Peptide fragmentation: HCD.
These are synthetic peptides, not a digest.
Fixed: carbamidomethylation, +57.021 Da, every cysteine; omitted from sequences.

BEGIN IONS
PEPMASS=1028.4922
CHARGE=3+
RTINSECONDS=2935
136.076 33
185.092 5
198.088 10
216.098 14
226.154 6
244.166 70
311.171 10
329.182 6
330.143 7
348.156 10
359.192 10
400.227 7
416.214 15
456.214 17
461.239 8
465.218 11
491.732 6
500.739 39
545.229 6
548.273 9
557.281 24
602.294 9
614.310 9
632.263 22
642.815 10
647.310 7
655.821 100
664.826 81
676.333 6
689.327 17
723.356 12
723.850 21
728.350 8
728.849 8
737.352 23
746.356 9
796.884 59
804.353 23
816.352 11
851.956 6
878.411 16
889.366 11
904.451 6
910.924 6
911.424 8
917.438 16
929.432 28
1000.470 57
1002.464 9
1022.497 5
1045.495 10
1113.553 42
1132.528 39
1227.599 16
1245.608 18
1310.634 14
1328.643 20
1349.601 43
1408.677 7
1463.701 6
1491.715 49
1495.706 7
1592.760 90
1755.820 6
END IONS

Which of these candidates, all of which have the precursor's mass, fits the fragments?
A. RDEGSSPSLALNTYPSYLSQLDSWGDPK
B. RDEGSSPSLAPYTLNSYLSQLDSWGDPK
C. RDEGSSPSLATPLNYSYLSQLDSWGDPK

A, that is, RDEGSSPSLALNTYPSYLSQLDSWGDPK.

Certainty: firm, 99%
Annotated peaks: 244.166 = y(2) +PK; 359.192 = y(3) +D; 416.214 = y(4) +G; 602.294 = y(5) +W; 689.327 = y(6) +S; 804.353 = y(7) +D; 917.438 = y(8) +L; 1045.495 = y(9) +Q; 1132.528 = y(10) +S; 1245.608 = y(11) +L; 1408.677 = y(12) +Y; 1495.706 = y(13) +S; 1592.760 = y(14) +P; 796.884 = y(14)++; 1755.820 = y(15) +Y; 878.411 = y(15)++; 545.229 = b(5); 632.263 = b(6) +S; 816.352 = b(8) +PS; 929.432 = b(9) +L; 465.218 = b(9)++; 1000.470 = b(10) +A; 500.739 = b(10)++; 1113.553 = b(11) +L; 557.281 = b(11)++; 1227.599 = b(12) +N; 1328.643 = b(13) +T; 664.826 = b(13)++; 1491.715 = b(14) +Y; 746.356 = b(14)++; 226.154 = y(2)-H2O; 911.424 = b(9)-H2O; 456.214 = b(9)-H2O++; 491.732 = b(10)-H2O++; 548.273 = b(11)-H2O++; 1310.634 = b(13)-H2O; 655.821 = b(13)-H2O++; 737.352 = b(14)-H2O++; 910.924 = b(17)-H2O++; 1022.497 = prec-H2O+++; 185.092 = SP internal; 198.088 = NT-H2O internal; 216.098 = NT internal; 311.171 = LNT-H2O internal; 329.182 = LNT internal; 330.143 = YPS-H2O internal; 348.156 = YPS internal; 461.239 = PSYL internal; 676.333 = PSYLSQ internal; 136.076 = Imm-Y